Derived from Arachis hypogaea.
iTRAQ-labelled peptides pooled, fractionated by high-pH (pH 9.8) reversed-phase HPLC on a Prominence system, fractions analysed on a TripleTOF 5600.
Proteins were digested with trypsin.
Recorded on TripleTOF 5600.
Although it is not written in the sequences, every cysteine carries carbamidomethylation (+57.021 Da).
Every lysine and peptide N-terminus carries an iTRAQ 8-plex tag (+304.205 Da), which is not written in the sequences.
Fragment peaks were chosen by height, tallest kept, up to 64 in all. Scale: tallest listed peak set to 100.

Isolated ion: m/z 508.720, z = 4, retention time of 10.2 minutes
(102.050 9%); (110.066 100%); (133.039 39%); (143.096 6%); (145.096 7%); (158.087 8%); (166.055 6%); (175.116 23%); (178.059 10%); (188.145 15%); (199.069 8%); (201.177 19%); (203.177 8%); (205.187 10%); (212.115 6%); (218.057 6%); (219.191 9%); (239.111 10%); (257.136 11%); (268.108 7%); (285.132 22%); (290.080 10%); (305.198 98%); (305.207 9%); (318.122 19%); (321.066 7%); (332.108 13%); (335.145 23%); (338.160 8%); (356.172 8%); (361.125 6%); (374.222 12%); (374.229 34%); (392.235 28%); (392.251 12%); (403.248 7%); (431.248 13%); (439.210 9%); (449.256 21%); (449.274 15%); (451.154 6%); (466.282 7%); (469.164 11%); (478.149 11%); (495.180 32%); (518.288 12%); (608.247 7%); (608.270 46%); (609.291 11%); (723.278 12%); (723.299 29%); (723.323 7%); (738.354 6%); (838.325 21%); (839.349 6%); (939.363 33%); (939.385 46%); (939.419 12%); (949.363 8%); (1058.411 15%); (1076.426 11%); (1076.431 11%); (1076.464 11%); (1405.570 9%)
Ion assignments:
m/z 175.116: y1
m/z 335.145: y2
m/z 495.180: y3
m/z 608.270: y4
m/z 723.299: y5
m/z 838.325: y6
m/z 939.363: y7
m/z 1076.426: y8
m/z 392.251: b1
m/z 449.274: b2
m/z 609.291: b3
m/z 738.354: b4
m/z 318.122: y2-NH3
m/z 478.149: y3-NH3
m/z 1058.411: y8-H2O
m/z 1405.570: y11-H2O
m/z 431.248: b2-H2O
m/z 332.108: internal TDD
m/z 356.172: internal AFH
Potential peptides: {"SGCEAFHTDDLCCR": "high, 99%"}
Chemical formula: C74[13C]7H126N25[15N]O29S3; Intensity explained: 33%; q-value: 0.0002; Protein's organism: Arachis hypogaea; Measured neutral mass: 2030.851 Da; Order not shown by the fragments: A5-F6